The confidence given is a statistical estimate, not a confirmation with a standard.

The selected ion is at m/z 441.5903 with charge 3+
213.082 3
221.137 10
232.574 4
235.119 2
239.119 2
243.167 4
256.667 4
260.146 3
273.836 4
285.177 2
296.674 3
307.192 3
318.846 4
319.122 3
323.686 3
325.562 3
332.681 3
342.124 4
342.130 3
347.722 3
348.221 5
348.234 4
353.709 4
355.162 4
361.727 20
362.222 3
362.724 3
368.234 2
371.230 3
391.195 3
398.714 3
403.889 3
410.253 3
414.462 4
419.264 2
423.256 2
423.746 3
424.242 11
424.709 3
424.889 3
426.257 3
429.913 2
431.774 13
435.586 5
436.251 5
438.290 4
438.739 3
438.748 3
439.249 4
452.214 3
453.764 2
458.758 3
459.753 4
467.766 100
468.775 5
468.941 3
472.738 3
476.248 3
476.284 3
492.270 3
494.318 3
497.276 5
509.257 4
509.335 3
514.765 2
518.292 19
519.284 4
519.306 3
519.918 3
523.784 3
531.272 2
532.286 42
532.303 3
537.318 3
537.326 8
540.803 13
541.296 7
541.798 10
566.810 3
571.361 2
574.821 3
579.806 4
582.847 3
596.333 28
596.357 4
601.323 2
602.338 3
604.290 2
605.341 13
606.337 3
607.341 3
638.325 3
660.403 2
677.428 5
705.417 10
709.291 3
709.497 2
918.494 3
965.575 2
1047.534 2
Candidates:
1. RQRLPAPDEKI (prob. 0.99)
PTMs: none | Calculated monoisotopic mass: 1321.7466 Da | Bond coverage: 6 of 10 | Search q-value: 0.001 | Residues whose order the peaks leave open: R1-R3, L4-A6
Ion assignments: 221.137 b3^2+ | 243.167 y2-NH3 | 342.130 internal-PDE | 361.727 b6^2+ | 371.230 y3-H2O | 410.253 b7^2+ | 423.256 b3-H2O | 424.242 b3-NH3 | 435.586 parent-H2O^3+ | 458.758 b8-H2O^2+ | 467.766 b8^2+ | 532.286 b9^2+ | 537.326 b4-NH3 | 574.821 y10-H2O^2+ | 596.333 b10^2+ | 601.323 y5 | 705.417 b6-NH3

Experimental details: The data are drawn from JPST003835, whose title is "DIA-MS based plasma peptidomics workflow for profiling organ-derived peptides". Sample species: Mus musculus. Protease digestion: not performed. Spectra from timsTOF HT.